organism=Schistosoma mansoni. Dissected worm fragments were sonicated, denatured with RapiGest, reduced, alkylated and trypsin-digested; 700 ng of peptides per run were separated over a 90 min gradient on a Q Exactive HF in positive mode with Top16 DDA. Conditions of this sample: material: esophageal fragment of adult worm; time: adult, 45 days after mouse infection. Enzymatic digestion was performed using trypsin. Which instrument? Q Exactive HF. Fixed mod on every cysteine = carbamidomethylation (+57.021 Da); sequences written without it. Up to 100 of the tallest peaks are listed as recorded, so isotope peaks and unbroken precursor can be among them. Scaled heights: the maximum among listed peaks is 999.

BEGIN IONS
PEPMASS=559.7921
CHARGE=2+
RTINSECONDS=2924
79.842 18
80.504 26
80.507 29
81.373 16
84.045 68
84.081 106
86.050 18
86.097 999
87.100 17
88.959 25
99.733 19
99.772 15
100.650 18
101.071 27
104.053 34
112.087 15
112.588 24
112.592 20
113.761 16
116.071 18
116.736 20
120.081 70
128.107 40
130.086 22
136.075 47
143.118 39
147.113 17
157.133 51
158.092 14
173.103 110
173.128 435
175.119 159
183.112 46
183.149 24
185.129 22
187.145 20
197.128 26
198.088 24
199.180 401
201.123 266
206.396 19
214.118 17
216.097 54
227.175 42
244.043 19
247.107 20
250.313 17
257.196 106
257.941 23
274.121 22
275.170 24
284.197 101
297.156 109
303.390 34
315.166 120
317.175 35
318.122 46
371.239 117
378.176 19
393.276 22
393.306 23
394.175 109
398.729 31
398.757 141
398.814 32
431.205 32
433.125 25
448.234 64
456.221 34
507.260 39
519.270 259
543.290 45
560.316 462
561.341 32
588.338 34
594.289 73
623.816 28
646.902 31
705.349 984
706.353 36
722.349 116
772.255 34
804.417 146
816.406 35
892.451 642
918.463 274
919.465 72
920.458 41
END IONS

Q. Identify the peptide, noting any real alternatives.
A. VTNVWALCR
P(correct): 0.99

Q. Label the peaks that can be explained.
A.
86.097 → immonium L/I
705.349 → y5+
173.128 → a2+
918.463 → y7+
201.123 → b2+
519.270 → y4+
175.119 → y1+
804.417 → y6+
315.166 → b3+
297.156 → b3-H2O+
919.465 → y7+ M+1
448.234 → y3+
216.097 → int. TN
157.133 → int. AL-CO
183.112 → b2-H2O+
318.122 → y2-NH3+
706.353 → y5+ M+1
431.205 → y3-NH3+
198.088 → int. TN-H2O
274.121 → int. LC
185.129 → int. AL
87.100 → immonium L/I M+1
214.118 → int. NV
112.087 → immonium R-NH3
158.092 → y1-NH3+
Probable second peptide in the scan: LIGIQSLCSK, 2+, precursor 559.81. Ions: y1+ 147.113, b2+ 227.175, b3+ 284.197, y3+ 394.175, y4+ 507.260, y5+ 594.289, y6+ 722.349, y8+ 892.451